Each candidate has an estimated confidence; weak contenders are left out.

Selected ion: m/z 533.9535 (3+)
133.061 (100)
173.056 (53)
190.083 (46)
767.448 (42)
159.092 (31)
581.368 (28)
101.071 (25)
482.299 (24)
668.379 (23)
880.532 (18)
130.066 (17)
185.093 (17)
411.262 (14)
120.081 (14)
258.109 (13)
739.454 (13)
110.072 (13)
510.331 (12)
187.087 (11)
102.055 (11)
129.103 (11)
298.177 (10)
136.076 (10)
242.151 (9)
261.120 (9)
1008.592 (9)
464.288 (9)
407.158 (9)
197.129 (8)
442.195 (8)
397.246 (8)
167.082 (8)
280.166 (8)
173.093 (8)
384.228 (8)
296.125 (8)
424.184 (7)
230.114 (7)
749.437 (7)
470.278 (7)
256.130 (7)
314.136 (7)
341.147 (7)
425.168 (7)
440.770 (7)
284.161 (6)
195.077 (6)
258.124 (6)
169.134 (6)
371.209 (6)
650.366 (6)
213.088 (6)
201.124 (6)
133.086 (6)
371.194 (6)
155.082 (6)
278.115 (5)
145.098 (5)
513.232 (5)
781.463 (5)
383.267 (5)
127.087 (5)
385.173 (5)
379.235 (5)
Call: VPSILAWIQETTAGN
Confidence in the match: high, 99%
Modified residues: none
Calculated mass: 1598.8304 Da
Mass error: +5.1 ppm
Order taken from the database: V1-P2, E10-T12
Peak identities: immonium Q = 101.071, immonium E = 102.055, y1 = 133.061, internal TA-CO = 145.098, internal TA-H2O = 155.082, immonium W = 159.092, internal PS-H2O = 167.082, a2 = 169.134, y2-NH3 = 173.056, internal TA = 173.093, internal PS = 185.093, y2 = 190.083, b2 = 197.129, internal SI = 201.124, internal TAG = 230.114, internal IQ = 242.151, internal QE = 258.109, internal AW = 258.124, y3 = 261.120, internal PSI-H2O = 280.166, b3 = 284.161, internal PSI = 298.177, internal IQE = 371.194, internal LAW = 371.209, b4-H2O = 379.235, b4 = 397.246, internal PSIL = 411.262, internal PSILA = 482.299, b5 = 510.331, b6 = 581.368, internal PSILAW = 668.379, a7 = 739.454, b7-H2O = 749.437, b7 = 767.448, b8 = 880.532, b9 = 1008.592

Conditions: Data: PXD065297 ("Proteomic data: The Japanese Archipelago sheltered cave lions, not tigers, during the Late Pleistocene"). Conditions of this sample: organism: Panthera tigris; material: bone; setting: modern museum specimen; extract: ammonium bicarbonate extraction, trypsin digestion. Peptides were generated by digestion with trypsin. These are HCD spectra acquired on Orbitrap Exploris 480.